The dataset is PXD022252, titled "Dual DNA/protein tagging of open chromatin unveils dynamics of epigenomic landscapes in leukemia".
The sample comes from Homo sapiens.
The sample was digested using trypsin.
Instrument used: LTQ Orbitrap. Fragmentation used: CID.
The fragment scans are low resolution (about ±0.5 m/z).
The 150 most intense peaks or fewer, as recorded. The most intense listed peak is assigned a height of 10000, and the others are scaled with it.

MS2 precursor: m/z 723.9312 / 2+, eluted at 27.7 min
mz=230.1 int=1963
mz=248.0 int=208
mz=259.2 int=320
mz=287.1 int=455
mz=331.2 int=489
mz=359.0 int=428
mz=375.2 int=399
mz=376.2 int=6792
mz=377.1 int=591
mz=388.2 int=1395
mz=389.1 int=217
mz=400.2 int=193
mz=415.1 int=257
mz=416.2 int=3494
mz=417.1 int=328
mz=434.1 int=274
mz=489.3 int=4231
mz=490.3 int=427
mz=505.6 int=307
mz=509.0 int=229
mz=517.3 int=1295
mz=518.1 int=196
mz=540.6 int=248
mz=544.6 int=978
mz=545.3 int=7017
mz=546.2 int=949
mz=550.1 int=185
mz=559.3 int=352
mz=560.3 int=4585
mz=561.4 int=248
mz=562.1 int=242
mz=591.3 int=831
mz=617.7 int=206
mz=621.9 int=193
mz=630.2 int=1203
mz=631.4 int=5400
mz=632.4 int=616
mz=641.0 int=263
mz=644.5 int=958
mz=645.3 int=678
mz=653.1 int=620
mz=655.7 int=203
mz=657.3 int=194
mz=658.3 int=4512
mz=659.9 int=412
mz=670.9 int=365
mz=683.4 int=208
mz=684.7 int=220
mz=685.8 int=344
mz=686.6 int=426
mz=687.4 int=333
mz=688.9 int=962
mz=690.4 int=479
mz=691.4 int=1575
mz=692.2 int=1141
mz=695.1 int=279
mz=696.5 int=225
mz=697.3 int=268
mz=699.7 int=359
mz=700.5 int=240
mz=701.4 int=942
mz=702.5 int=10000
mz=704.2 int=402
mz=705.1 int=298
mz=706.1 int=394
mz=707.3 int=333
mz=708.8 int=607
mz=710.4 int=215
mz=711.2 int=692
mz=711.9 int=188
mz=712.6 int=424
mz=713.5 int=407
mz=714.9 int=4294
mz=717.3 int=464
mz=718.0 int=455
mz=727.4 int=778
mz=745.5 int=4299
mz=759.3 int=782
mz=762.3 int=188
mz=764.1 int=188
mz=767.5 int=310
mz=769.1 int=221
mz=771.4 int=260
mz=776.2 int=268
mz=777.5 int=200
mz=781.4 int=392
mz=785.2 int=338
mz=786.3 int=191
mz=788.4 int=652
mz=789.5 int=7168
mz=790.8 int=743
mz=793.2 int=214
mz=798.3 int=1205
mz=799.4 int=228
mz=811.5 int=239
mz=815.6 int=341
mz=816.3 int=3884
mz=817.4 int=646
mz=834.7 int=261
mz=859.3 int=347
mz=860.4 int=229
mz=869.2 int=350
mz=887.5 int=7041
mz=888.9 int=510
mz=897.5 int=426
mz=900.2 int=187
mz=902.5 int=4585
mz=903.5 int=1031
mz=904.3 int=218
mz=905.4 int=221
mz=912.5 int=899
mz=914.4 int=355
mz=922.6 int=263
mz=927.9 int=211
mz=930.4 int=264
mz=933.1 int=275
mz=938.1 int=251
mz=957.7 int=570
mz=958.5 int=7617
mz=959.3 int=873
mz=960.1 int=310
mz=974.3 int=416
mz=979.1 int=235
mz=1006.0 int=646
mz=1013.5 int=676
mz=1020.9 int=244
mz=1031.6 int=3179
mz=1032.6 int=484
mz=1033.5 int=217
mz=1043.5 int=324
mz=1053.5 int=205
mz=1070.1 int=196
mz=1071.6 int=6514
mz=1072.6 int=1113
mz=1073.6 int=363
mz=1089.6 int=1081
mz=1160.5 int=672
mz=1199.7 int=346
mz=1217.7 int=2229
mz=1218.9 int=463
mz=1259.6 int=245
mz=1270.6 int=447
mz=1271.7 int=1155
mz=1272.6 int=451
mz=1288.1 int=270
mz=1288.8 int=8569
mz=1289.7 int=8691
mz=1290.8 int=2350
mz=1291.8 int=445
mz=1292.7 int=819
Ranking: {"(tmt)-GEELSAAAIK(tmt)": "99%"}
PTMs: a TMT 6/10/11-plex tag on the N-terminus and a TMT 6/10/11-plex tag on K10 | Elemental formula: C58[13C]8H113N13[15N]2O20 | Calculated monoisotopic mass: 1445.8495 Da | Matched intensity: 61% | Bond coverage: 9 of 9 | Protein's organism: Homo sapiens | Residues the ladder does not order: none
Interpreted peaks:
376.2: y1
489.3: y2
560.3: y3
631.4: y4
702.5: y5
789.5: y6
902.5: y7
1031.6: y8
287.1: b1
416.2: b2
545.3: b3
658.3: b4
745.5: b5
816.3: b6
887.5: b7
958.5: b8
1071.6: b9
1013.5: y8-H2O
727.4: b5-H2O
798.3: b6-H2O
1053.5: b9-H2O
259.2: a1
388.2: a2
517.3: a3
714.9: prec-H2O++
377.1: y1 13C
417.1: b2 13C
490.3: y2 13C
546.2: b3 13C
561.4: y3 13C
632.4: y4 13C
799.4: b6-H2O 13C
817.4: b6 13C
903.5: y7 13C
959.3: b8 13C
1032.6: y8 13C
1072.6: b9 13C